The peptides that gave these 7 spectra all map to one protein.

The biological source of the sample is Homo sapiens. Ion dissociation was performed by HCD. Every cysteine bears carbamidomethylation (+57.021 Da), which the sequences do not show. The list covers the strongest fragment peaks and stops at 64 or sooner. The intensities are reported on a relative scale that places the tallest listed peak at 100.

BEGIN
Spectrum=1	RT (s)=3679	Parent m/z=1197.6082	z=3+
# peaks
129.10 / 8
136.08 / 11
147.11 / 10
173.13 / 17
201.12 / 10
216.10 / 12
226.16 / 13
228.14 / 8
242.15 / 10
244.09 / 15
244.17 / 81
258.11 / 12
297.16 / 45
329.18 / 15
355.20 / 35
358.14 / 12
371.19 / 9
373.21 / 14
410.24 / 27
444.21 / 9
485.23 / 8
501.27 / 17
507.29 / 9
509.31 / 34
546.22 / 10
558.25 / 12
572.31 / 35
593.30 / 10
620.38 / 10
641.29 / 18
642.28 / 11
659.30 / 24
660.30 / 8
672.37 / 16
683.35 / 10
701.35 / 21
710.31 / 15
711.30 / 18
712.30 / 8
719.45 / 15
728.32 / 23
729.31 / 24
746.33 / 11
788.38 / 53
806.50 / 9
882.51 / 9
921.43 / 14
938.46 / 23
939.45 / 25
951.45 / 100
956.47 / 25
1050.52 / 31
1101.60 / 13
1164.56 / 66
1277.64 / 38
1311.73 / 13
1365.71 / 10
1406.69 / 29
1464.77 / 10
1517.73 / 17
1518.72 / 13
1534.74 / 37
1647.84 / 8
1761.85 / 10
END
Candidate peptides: {"SIQDNTSPLPAQLVYTTNIQELNVYSEAQEPK": "99%"}
Fragment assignments: 129.10 is y1-H2O, 136.08 is Imm-Y, 147.11 is y1, 173.13 is a2, 201.12 is b2, 216.10 is int NT, 226.16 is y2-H2O, 228.14 is int NI, 242.15 is int IQ, 244.09 is int QD, 244.17 is y2, 258.11 is int QE, 297.16 is int PAQ, 329.18 is b3, 355.20 is y3-H2O, 358.14 is int QDN, 371.19 is int IQE, 373.21 is y3, 410.24 is int LPAQ, 444.21 is b4, 485.23 is int NIQE, 501.27 is y4, 507.29 is int PLPAQ, 509.31 is int PAQLV, 558.25 is b5, 572.31 is y5, 620.38 is int PLPAQL, 641.29 is b6-H2O, 659.30 is b6, 672.37 is int PAQLVY, 701.35 is y6, 728.32 is b7-H2O, 729.31 is b7-NH3, 746.33 is b7, 788.38 is y7, 938.46 is b9-H2O, 939.45 is b9-NH3, 951.45 is y8, 956.47 is b9, 1050.52 is y9, 1164.56 is y10, 1277.64 is y11, 1365.71 is b13, 1406.69 is y12, 1464.77 is b14, 1534.74 is y13, 1647.84 is y14

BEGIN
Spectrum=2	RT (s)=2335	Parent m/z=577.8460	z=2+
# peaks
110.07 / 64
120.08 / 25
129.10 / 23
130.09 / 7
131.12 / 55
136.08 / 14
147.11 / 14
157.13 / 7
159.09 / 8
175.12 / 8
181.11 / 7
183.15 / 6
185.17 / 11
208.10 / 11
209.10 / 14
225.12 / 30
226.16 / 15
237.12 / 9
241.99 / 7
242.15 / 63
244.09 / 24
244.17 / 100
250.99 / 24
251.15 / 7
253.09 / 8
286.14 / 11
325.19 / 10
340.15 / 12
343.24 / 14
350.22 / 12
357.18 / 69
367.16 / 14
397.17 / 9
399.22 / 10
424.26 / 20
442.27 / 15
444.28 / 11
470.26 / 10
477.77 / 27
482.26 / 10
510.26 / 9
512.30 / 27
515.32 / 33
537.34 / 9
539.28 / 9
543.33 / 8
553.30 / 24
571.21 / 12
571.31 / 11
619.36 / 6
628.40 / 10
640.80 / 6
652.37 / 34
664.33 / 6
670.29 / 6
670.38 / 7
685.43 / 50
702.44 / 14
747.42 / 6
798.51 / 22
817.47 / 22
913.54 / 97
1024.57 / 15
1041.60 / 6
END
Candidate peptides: {"LQDLGIATVPK": "99%"}
Fragment assignments: 129.10 is y1-H2O, 130.09 is y1-NH3, 147.11 is y1, 225.12 is b2-NH3, 226.16 is y2-H2O, 242.15 is b2, 244.09 is int QD, 244.17 is y2, 286.14 is int DLG, 340.15 is b3-NH3, 343.24 is y3, 357.18 is b3, 399.22 is int DLGI, 442.27 is a4, 444.28 is y4, 470.26 is b4, 510.26 is b5-NH3, 512.30 is y10-H2O^2+, 515.32 is y5, 628.40 is y6, 685.43 is y7, 798.51 is y8, 913.54 is y9, 1024.57 is y10-NH3, 1041.60 is y10

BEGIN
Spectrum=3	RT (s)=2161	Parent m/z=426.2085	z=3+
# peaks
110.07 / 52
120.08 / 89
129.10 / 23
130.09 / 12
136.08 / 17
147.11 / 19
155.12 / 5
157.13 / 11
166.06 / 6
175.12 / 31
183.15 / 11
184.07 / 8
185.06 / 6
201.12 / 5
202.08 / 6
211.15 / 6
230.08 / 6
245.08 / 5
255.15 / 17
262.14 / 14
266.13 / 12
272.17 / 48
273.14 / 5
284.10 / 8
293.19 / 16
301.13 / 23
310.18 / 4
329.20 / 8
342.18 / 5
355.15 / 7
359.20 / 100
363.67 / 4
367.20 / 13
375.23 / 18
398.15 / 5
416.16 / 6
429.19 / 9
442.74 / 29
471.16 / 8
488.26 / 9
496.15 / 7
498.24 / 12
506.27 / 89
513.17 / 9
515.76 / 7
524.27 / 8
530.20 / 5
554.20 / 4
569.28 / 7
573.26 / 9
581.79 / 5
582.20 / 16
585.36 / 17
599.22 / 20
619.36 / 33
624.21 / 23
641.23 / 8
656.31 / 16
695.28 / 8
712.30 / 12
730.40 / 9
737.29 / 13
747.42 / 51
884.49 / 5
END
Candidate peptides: {"NDYHQLFSPR": "99%"}
Fragment assignments: 110.07 is Imm-H, 120.08 is Imm-F, 136.08 is Imm-Y, 175.12 is y1, 202.08 is a2, 230.08 is b2, 255.15 is y2-NH3, 266.13 is int HQ, 272.17 is y2, 273.14 is int YH-CO, 301.13 is int YH, 342.18 is y3-NH3, 359.20 is y3, 416.16 is int DYH, 429.19 is int YHQ, 442.74 is y7^2+, 488.26 is y4-H2O, 506.27 is y4, 513.17 is b4-NH3, 515.76 is y8-NH3^2+, 524.27 is y8^2+, 530.20 is b4, 581.79 is y9^2+, 619.36 is y5, 641.23 is b5-NH3, 730.40 is y6-NH3, 747.42 is y6

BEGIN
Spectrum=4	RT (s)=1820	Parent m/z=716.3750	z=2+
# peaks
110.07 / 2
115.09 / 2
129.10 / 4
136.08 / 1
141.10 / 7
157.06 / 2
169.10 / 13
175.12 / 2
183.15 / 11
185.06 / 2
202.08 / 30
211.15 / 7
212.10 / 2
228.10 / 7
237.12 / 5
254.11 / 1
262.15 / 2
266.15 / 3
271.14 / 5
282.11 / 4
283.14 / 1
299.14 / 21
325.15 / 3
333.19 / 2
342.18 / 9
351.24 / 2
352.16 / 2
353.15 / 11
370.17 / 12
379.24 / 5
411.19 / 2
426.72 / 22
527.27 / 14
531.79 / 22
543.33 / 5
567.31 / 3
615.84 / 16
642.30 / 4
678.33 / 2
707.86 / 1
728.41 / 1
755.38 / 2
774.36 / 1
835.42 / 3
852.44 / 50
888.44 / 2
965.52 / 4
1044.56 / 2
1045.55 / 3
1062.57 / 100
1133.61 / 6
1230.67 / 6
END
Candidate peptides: {"SNPAPLPLDQHSR": "99%"}
Fragment assignments: 110.07 is Imm-H, 141.10 is int PA-CO, 169.10 is int PA, 175.12 is y1, 183.15 is int PL-CO, 185.06 is b2-NH3, 202.08 is b2, 211.15 is int PL, 212.10 is int NP, 262.15 is y2, 266.15 is int PAP, 271.14 is a3, 282.11 is b3-NH3, 283.14 is int NPA, 299.14 is b3, 342.18 is a4, 352.16 is b4-H2O, 353.15 is b4-NH3, 370.17 is b4, 379.24 is int PAPL, 426.72 is y7^2+, 527.27 is y4, 531.79 is y9^2+, 567.31 is y10^2+, 615.84 is y11^2+, 642.30 is y5, 707.86 is precursor-NH3^2+, 755.38 is y6, 835.42 is y7-NH3, 852.44 is y7, 965.52 is y8, 1044.56 is y9-H2O, 1045.55 is y9-NH3, 1062.57 is y9, 1133.61 is y10, 1230.67 is y11

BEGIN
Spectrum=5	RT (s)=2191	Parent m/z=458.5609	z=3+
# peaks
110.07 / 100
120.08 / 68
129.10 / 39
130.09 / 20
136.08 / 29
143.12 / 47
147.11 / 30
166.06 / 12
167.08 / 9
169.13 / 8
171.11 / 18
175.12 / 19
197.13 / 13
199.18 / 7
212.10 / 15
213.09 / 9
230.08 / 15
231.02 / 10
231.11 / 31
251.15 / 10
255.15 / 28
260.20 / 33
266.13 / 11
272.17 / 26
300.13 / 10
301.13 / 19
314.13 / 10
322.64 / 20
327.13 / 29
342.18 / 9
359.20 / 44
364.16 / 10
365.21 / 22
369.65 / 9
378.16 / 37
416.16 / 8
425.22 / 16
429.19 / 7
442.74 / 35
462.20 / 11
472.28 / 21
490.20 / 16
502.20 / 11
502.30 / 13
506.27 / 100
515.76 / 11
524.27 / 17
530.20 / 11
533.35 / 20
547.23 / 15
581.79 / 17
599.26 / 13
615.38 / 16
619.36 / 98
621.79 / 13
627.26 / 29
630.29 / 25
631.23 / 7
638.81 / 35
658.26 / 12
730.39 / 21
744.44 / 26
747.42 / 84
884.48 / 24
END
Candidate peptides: {"PNDYHQLFSPR": "99%"}
Fragment assignments: 110.07 is Imm-H, 120.08 is Imm-F, 136.08 is Imm-Y, 175.12 is y1, 212.10 is b2, 230.08 is int ND, 255.15 is y2-NH3, 266.13 is int HQ, 272.17 is y2, 301.13 is int YH, 314.13 is b5^2+, 327.13 is b3, 342.18 is y3-NH3, 359.20 is y3, 365.21 is y6-H2O^2+, 369.65 is b6-NH3^2+, 378.16 is b6^2+, 416.16 is int DYH, 429.19 is int YHQ, 442.74 is y7^2+, 462.20 is a4, 490.20 is b4, 506.27 is y4, 515.76 is y8-NH3^2+, 524.27 is y8^2+, 530.20 is int NDYH, 581.79 is y9^2+, 599.26 is a5, 619.36 is y5, 627.26 is b5, 630.29 is y10-NH3^2+, 638.81 is y10^2+, 730.39 is y6-NH3, 747.42 is y6, 884.48 is y7

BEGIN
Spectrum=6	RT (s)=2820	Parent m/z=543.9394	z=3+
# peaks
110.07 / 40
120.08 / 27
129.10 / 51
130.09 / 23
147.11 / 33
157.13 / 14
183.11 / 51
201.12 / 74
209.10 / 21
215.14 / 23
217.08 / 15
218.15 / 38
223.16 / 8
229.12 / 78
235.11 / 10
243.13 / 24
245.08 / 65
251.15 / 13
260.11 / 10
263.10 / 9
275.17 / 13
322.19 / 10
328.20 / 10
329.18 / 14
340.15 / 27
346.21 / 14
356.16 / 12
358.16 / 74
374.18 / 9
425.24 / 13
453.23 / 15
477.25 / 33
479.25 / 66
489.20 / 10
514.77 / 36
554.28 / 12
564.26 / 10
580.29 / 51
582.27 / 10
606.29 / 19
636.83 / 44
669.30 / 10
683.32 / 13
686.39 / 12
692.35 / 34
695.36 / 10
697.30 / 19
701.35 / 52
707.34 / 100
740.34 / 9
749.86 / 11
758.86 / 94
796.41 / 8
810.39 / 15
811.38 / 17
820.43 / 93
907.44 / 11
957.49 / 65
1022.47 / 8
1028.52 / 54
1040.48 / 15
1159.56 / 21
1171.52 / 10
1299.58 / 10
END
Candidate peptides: {"LDELMAHLTEMQAK": "99%"}
Fragment assignments: 110.07 is Imm-H, 129.10 is y1-H2O, 130.09 is y1-NH3, 147.11 is y1, 201.12 is a2, 209.10 is int AH, 215.14 is int LT, 217.08 is int DE-CO, 218.15 is y2, 223.16 is int HL-CO, 229.12 is b2, 243.13 is int EL, 245.08 is int DE, 251.15 is int HL, 260.11 is int MQ, 322.19 is int AHL, 328.20 is y3-H2O, 329.18 is y3-NH3, 340.15 is int MAH, 346.21 is y3, 356.16 is int ELM-H2O, 358.16 is b3, 374.18 is int ELM, 453.23 is int LMAH, 477.25 is y4, 479.25 is y8^2+, 489.20 is int DELM, 514.77 is y9^2+, 580.29 is y10^2+, 606.29 is y5, 636.83 is y11^2+, 692.35 is y12-H2O^2+, 701.35 is y12^2+, 707.34 is y6, 749.86 is y13-H2O^2+, 758.86 is y13^2+, 810.39 is b7, 820.43 is y7, 957.49 is y8, 1028.52 is y9, 1159.56 is y10

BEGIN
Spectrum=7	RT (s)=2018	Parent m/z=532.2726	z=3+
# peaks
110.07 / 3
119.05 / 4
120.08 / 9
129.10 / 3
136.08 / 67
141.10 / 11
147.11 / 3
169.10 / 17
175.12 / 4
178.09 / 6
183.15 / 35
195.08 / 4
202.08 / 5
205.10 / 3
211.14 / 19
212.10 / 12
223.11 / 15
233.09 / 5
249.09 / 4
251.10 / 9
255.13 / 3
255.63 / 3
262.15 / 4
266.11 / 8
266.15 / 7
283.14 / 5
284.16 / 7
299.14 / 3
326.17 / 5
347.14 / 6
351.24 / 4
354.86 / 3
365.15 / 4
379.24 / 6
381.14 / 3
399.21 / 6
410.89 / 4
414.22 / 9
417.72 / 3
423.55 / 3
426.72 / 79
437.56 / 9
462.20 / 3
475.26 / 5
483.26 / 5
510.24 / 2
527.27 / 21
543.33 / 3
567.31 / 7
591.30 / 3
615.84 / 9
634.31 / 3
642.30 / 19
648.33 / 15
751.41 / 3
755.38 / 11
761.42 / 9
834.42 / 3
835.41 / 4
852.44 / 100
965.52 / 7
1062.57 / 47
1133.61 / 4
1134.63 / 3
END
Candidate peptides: {"YSNPAPLPLDQHSR": "99%"}
Fragment assignments: 110.07 is Imm-H, 136.08 is Imm-Y, 141.10 is int PA-CO, 169.10 is int PA, 175.12 is y1, 183.15 is int PL-CO, 202.08 is int SN, 211.14 is int PL, 212.10 is int NP, 223.11 is a2, 233.09 is b2-H2O, 251.10 is b2, 255.13 is y4-H2O^2+, 255.63 is y4-NH3^2+, 262.15 is y2, 266.15 is int PAP, 283.14 is int NPA, 299.14 is int SNP, 326.17 is int PLD, 347.14 is b3-H2O, 365.15 is b3, 379.24 is int PAPL, 399.21 is y3, 410.89 is y11^3+, 417.72 is y7-H2O^2+, 426.72 is y7^2+, 462.20 is b4, 483.26 is y8^2+, 510.24 is y4-NH3, 527.27 is y4, 567.31 is y10^2+, 615.84 is y11^2+, 642.30 is y5, 755.38 is y6, 834.42 is y7-H2O, 835.41 is y7-NH3, 852.44 is y7, 965.52 is y8, 1062.57 is y9, 1133.61 is y10

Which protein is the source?
Leupaxin (LPXN, O60711).

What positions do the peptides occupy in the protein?
YSNPAPLPLDQHSR (22-35), SNPAPLPLDQHSR (23-35), SIQDNTSPLPAQLVYTTNIQELNVYSEAQEPK (48-79), LDELMAHLTEMQAK (93-106), LQDLGIATVPK (139-149), PNDYHQLFSPR (200-210), NDYHQLFSPR (201-210).

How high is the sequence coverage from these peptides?
Covered residues: 82/386 (21%).